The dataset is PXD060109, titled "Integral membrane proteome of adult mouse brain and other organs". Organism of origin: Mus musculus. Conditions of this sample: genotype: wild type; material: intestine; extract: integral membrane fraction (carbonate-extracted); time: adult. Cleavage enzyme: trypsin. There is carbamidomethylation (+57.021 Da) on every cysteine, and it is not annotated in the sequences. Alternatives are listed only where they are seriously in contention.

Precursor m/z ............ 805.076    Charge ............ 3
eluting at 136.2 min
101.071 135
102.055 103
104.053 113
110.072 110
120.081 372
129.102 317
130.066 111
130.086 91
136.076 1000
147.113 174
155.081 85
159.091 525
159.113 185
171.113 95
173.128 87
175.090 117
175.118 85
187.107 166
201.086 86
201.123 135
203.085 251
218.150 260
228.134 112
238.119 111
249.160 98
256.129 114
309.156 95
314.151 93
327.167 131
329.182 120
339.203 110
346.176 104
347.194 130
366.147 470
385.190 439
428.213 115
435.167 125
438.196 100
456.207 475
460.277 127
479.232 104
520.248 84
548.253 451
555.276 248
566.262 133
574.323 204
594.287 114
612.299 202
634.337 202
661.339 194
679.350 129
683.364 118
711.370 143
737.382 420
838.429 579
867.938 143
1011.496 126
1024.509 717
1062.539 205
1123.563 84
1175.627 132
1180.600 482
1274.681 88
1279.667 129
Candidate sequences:
1. MAYLSIPGTAEVGVWTYNLEAK (prob. 99%)
Modifications: none | Bonds covered: 15 of 21 | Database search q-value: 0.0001 | Source protein: Chloride channel accessory 4B (Clca4b, Q3UW98) | Location: 553-574 | Species: Mus musculus | Observed mass: 2412.206 Da | Order not shown by the fragments: M1-A2, P7-E11, G13-V14
Assigned peaks:
101.071 135 [n/a]
102.055 103 [immonium E]
104.053 113 [immonium M]
110.072 110 [n/a]
120.081 372 [n/a]
129.102 317 [y1-H2O]
130.066 111 [n/a]
130.086 91 [y1-NH3]
136.076 1000 [immonium Y]
147.113 174 [y1]
155.081 85 [int PG]
159.091 525 [immonium W]
159.113 185 [n/a]
171.113 95 [n/a]
173.128 87 [n/a]
175.090 117 [a2]
175.118 85 [n/a]
187.107 166 [n/a]
201.086 86 [int AE]
201.123 135 [y2-NH3]
203.085 251 [b2]
218.150 260 [y2]
228.134 112 [int NL]
238.119 111 [int PGT-H2O]
249.160 98 [n/a]
256.129 114 [int PGT]
309.156 95 [n/a]
314.151 93 [n/a]
327.167 131 [int PGTA]
329.182 120 [y3-H2O]
339.203 110 [n/a]
346.176 104 [n/a]
347.194 130 [y3]
366.147 470 [b3]
385.190 439 [n/a]
428.213 115 [int NLEA]
435.167 125 [n/a]
438.196 100 [n/a]
456.207 475 [int PGTAE]
460.277 127 [y4]
479.232 104 [b4]
520.248 84 [n/a]
548.253 451 [b5-H2O]
555.276 248 [int PGTAEV]
566.262 133 [b5]
574.323 204 [y5]
594.287 114 [n/a]
612.299 202 [n/a]
634.337 202 [n/a]
661.339 194 [b6-H2O]
679.350 129 [b6]
683.364 118 [y19 3+]
711.370 143 [n/a]
737.382 420 [y6]
838.429 579 [y7]
867.938 143 [y16 2+]
1011.496 126 [n/a]
1024.509 717 [y8]
1062.539 205 [n/a]
1123.563 84 [n/a]
1175.627 132 [n/a]
1180.600 482 [y10]
1274.681 88 [n/a]
1279.667 129 [y11]